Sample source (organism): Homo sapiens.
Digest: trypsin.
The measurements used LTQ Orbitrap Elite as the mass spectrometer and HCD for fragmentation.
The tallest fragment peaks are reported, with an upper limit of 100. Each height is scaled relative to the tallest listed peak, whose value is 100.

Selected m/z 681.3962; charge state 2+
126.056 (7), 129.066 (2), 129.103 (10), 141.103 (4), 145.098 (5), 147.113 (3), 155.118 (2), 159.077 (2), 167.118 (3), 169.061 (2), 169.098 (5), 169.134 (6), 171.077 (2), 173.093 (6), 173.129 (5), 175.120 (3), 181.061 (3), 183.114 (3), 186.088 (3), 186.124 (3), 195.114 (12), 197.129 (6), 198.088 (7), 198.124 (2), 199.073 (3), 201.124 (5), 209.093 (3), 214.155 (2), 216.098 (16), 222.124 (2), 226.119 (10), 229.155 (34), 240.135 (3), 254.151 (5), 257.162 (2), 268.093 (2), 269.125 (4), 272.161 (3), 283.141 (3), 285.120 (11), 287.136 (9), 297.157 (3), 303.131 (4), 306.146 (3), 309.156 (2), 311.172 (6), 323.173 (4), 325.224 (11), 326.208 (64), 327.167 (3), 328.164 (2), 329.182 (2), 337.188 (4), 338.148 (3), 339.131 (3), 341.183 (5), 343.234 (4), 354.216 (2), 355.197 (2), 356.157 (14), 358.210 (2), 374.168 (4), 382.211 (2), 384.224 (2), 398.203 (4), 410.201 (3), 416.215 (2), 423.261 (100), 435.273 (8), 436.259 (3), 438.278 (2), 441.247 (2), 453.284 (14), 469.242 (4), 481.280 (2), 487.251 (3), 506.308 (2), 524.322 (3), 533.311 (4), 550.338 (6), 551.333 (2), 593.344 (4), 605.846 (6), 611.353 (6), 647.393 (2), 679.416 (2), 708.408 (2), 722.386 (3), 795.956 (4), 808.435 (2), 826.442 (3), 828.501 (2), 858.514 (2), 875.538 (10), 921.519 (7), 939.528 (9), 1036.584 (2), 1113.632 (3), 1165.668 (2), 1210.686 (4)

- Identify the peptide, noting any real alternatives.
  ISQSAPVKQPPPL (prob. 0.99)

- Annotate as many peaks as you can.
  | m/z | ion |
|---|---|
| 229.155 | y2 |
| 326.208 | y3 |
| 423.261 | y4 |
| 679.416 | y6 |
| 875.538 | y8 |
| 201.124 | b2 |
| 329.182 | b3 |
| 416.215 | b4 |
| 487.251 | b5 |
| 939.528 | b9 |
| 1036.584 | b10 |
| 858.514 | y8-NH3 |
| 183.114 | b2-H2O |
| 311.172 | b3-H2O |
| 398.203 | b4-H2O |
| 469.242 | b5-H2O |
| 921.519 | b9-H2O |
| 173.129 | a2 |
| 141.103 | internal AP-CO |
| 159.077 | internal SA |
| 167.118 | internal PP-CO |
| 169.098 | internal AP |
| 169.134 | internal PV-CO |
| 195.114 | internal PP |
| 197.129 | internal PV |
| 198.088 | internal SQ-H2O |
| 198.124 | internal QP-CO |
| 216.098 | internal SQ |
| 226.119 | internal QP |
| 257.162 | internal KQ |
| 269.125 | internal QSA-H2O |
| 285.120 | internal SQS-H2O |
| 287.136 | internal QSA |
| 303.131 | internal SQS |
| 323.173 | internal QPP |
| 325.224 | internal PVK |
| 354.216 | internal KQP |
| 355.197 | internal SAPV |
| 374.168 | internal SQSA |
| 453.284 | internal PVKQ |
| 550.338 | internal PVKQP |
| 647.393 | internal PVKQPP |

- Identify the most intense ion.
  m/z 423.261 is labelled y4, which refers to the last 4 residues (PPPL), charge 1+.